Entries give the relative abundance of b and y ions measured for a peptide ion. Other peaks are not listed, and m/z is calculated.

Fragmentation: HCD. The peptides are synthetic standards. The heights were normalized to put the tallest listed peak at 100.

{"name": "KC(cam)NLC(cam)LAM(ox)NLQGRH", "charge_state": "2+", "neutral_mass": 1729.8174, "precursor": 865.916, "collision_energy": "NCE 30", "peakList": [[156.077, 63, "y1+"], [289.133, 38, "b2+"], [369.199, 65, "y3+"], [403.176, 23, "b3+"], [497.258, 48, "y4+"], [516.260, 32, "b4+"], [610.342, 24, "y5+"], [664.832, 12, "y11++"], [676.291, 24, "b5+"], [721.853, 14, "y12++"], [724.385, 42, "y6+"], [788.381, 100, "b13++"], [789.375, 46, "b6+"], [801.869, 76, "y13++"], [860.412, 24, "b7+"], [871.420, 27, "y7+"], [942.457, 66, "y8+"], [1055.542, 46, "y9+"], [1215.572, 59, "y10+"], [1328.656, 13, "y11+"], [1442.699, 12, "y12+"]]}

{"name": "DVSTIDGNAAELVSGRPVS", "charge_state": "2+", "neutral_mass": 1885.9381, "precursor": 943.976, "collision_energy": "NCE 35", "peakList": [[205.118, 1, "y2+"], [215.103, 79, "b2+"], [302.135, 13, "b3+"], [302.171, 23, "y3+"], [403.182, 10, "b4+"], [458.272, 6, "y4+"], [515.294, 28, "y5+"], [602.326, 100, "y6+"], [631.293, 2, "b6+"], [701.394, 42, "y7+"], [802.358, 2, "b8+"], [814.478, 37, "y8+"], [873.395, 7, "b9+"], [943.521, 26, "y9+"], [1014.558, 35, "y10+"], [1073.475, 2, "b11+"], [1085.595, 22, "y11+"], [1199.638, 8, "y12+"], [1256.659, 27, "y13+"], [1371.686, 28, "y14+"], [1484.770, 2, "y15+"]]}

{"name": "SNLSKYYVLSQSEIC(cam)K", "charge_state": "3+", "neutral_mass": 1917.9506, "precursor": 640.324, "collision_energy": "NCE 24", "peakList": [[147.113, 24, "y1+"], [202.082, 24, "b2+"], [307.143, 18, "y2+"], [315.166, 12, "b3+"], [382.684, 6, "y6++"], [420.228, 12, "y3+"], [426.200, 24, "y7++"], [478.248, 18, "b8++"], [482.742, 18, "y8++"], [530.293, 6, "b5+"], [534.790, 6, "b9++"], [549.270, 18, "y4+"], [578.306, 6, "b10++"], [636.302, 65, "y5+"], [693.357, 6, "b6+"], [759.387, 6, "y12++"], [764.361, 35, "y6+"], [851.393, 100, "y7+"], [856.420, 35, "b7+"], [859.445, 24, "y14++"], [955.488, 71, "b8+"], [964.477, 29, "y8+"], [1068.572, 18, "b9+"]]}

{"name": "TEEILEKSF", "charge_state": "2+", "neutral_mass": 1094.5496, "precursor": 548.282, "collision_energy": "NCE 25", "peakList": [[166.086, 18, "y1+"], [231.098, 100, "b2+"], [253.118, 17, "y2+"], [312.174, 4, "y5++"], [360.140, 67, "b3+"], [381.213, 25, "y3+"], [422.227, 2, "b7++"], [433.237, 3, "y7++"], [465.743, 4, "b8++"], [473.224, 28, "b4+"], [497.758, 2, "y8++"], [510.256, 35, "y4+"], [586.308, 9, "b5+"], [623.340, 71, "y5+"], [715.351, 9, "b6+"], [736.424, 42, "y6+"], [843.446, 5, "b7+"], [865.467, 91, "y7+"], [930.478, 15, "b8+"], [994.509, 4, "y8+"]]}

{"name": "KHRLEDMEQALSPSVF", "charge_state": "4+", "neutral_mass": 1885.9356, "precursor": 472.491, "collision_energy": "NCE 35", "peakList": [[166.086, 100, "y1+"], [265.155, 4, "y2+"], [390.212, 5, "b6++"], [449.239, 4, "y4+"], [455.732, 8, "b7++"], [480.242, 3, "b12+++"], [520.253, 16, "b8++"], [536.271, 2, "y5+"], [584.282, 24, "b9++"], [619.801, 40, "b10++"], [676.343, 13, "b11++"], [719.859, 11, "b12++"], [779.416, 3, "b6+"], [1039.499, 3, "b8+"]]}

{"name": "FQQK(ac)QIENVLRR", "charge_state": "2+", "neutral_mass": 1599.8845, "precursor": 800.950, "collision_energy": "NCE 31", "peakList": [[175.119, 100, "y1+"], [276.134, 64, "b2+"], [404.193, 26, "b3+"], [574.298, 27, "b4+"], [599.357, 18, "y9++"], [657.415, 35, "y5+"], [663.386, 42, "y10++"], [702.357, 9, "b5+"], [727.415, 21, "y11++"], [786.458, 10, "y6+"], [815.441, 17, "b6+"], [899.542, 6, "y7+"], [944.484, 8, "b7+"], [1027.601, 19, "y8+"], [1197.706, 8, "y9+"], [1325.765, 8, "y10+"], [1426.780, 58, "b11+"]]}